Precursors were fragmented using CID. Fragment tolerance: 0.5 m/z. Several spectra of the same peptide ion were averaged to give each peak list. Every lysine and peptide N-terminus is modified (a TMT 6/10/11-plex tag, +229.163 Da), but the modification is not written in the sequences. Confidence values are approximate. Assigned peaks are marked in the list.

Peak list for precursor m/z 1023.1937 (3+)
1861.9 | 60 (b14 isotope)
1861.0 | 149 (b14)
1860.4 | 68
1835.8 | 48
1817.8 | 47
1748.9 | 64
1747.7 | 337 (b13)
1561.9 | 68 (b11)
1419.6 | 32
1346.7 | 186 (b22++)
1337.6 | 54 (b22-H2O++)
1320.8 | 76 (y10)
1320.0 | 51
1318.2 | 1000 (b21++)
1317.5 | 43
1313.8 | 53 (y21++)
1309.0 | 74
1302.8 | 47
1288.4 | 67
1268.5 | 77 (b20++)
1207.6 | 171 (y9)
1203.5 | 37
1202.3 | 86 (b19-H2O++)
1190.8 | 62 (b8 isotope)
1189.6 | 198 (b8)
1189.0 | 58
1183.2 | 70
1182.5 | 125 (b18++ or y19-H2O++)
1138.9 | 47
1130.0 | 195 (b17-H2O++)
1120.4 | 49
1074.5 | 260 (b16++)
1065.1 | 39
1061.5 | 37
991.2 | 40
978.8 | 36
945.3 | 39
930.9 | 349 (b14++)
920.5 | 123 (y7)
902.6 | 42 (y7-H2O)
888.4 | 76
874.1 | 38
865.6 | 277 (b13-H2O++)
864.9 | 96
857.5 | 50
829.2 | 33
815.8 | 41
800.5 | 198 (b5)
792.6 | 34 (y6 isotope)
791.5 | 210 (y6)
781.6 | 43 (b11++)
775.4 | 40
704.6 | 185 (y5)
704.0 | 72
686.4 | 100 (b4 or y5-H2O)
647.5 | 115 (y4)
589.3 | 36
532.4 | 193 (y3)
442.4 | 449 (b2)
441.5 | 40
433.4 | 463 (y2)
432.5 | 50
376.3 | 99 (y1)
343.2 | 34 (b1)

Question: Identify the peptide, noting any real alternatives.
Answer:
* LVPFNPEYQDESVLWTESGDVGK 99%

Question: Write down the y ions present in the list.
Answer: y1, y2, y3, y4, y5, y6, y7, y9, y10 and y21.

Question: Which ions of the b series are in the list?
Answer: b1, b2, b5, b8, b11, b13, b14, b16, b20, b21 and b22.